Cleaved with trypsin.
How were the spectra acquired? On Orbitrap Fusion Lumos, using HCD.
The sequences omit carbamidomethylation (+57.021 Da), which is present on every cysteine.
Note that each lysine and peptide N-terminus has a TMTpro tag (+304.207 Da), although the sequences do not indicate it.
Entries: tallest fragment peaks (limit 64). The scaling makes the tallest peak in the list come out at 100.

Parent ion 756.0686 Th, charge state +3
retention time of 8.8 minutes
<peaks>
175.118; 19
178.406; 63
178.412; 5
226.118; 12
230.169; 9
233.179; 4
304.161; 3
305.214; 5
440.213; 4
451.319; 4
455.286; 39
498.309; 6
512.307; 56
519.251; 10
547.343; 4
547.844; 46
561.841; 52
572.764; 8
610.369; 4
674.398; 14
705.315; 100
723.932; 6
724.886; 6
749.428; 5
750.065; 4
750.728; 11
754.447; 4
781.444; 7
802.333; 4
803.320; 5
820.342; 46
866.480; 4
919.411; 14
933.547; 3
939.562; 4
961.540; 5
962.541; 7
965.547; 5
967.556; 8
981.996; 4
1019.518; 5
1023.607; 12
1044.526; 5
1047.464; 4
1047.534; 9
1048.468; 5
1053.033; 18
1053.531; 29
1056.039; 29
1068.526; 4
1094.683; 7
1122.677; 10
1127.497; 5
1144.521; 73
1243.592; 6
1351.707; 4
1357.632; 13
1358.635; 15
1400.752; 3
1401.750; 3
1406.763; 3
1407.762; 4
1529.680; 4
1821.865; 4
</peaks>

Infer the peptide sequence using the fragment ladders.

Neutral precursor mass: 2265.184 Da, from m/z 756.0686 at charge 3+.

y ladder as read from the C-terminus, with water plus a proton (19.018) as the base:
y1 175.118: +156.100 = R
y2 304.161: +129.043 = E
y4 519.251: +215.090 = possibly N + T, or Q + S (order not shown)
y 705.315: +186.064 = possibly W, or A + D, or E + G (order not shown)
y 820.342: +115.027 = a mass that would fit D
y 919.411: +99.069 = V
y 1047.464: +128.053 = Q
y 1144.521: +97.057 = P
y 1243.592: +99.071 = V
y 1357.632: +114.040 = N
y 1529.680: +172.048 = possibly D + G (order not shown)
End of the y ladder to MH+: 736.51 = K(+304.21) with the terminal +304.21

For the b series, read from the N-terminus and start from a proton (1.007):
b 1023.607: +1022.600 = a gap (residues unknown)
b 1122.677: +99.070 = V

From these steps alone: K[172.048 Da]NVPQV[115.027 Da][186.064 Da][215.090 Da]ER.

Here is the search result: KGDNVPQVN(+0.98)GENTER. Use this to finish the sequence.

GD accounts for the 172.048 gap (calc. 172.048).
N(+0.98) accounts for the 115.027 gap (calc. 115.027).
GE accounts for the 186.064 gap (calc. 186.064).
NT accounts for the 215.090 gap (calc. 215.091).
Its calculated mass is 2265.185 Da, and the precursor gives 2265.184.

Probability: 99%
Annotated peaks:
y1	175.12
internal PQ	226.12
y2	304.16
cleaved tag	305.21
internal PQVN(+0.98)	440.21
b3++	455.29
b4++	512.31
y4	519.25
b5++	561.84
y10++	572.76
b6++	610.37
b7++	674.40
y6	705.32
b8++	723.93
precursor-H2O+++	750.07
b9++	781.44
y7-H2O	802.33
y7-NH3	803.32
y7	820.34
y8	919.41
b4	1023.61
y9	1047.46
y9 isotope	1048.47
a5	1094.68
b5	1122.68
y10-NH3	1127.50
y10	1144.52
y11	1243.59
y12	1357.63
y12 isotope	1358.64
y14	1529.68